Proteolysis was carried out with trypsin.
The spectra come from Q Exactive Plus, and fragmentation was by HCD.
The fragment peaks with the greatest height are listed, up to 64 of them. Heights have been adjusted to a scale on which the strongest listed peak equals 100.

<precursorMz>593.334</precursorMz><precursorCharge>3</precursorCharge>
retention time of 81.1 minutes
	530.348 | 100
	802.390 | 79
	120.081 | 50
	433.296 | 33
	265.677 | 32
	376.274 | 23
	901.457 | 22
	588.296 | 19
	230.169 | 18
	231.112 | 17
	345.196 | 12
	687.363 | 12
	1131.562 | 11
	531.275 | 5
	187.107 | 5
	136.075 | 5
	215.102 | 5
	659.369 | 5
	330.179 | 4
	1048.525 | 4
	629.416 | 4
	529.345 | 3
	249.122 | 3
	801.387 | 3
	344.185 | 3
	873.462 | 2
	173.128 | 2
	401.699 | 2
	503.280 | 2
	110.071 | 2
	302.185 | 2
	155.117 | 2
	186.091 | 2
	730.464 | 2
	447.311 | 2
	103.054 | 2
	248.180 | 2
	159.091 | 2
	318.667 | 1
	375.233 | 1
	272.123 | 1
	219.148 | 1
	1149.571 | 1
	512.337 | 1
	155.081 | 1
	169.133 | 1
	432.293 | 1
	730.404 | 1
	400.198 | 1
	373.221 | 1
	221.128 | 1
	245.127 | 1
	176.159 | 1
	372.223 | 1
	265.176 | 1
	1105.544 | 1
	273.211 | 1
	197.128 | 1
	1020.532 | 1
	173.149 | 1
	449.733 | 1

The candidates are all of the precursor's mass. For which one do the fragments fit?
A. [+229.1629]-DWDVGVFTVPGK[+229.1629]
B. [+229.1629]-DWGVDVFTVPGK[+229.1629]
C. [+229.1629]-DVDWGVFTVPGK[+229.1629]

B, that is, [+229.1629]-DWGVDVFTVPGK[+229.1629]. Counting the matched b and y ions gives 12 for A, 14 for B and 11 for C.

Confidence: 99%
Annotated peaks:
mz,ion
376.27,y1
433.30,y2
530.35,y3
265.68,y3++
629.42,y4
730.46,y5
345.20,b1
531.28,b2
588.30,b3
687.36,b4
802.39,b5
901.46,b6
1048.53,b7
1149.57,b8
512.34,y3-H2O
1131.56,b8-H2O
503.28,a2
659.37,a4
873.46,a6
1020.53,a7
155.08,int(PG)
169.13,int(VP-CO)
187.11,int(VD-CO)
197.13,int(VP)
215.10,int(VD)
221.13,int(FT-CO)
231.11,int(FT-H2O)
249.12,int(FT)
272.12,int(GVD)
120.08,imm. F
159.09,imm. W
230.17,cleaved tag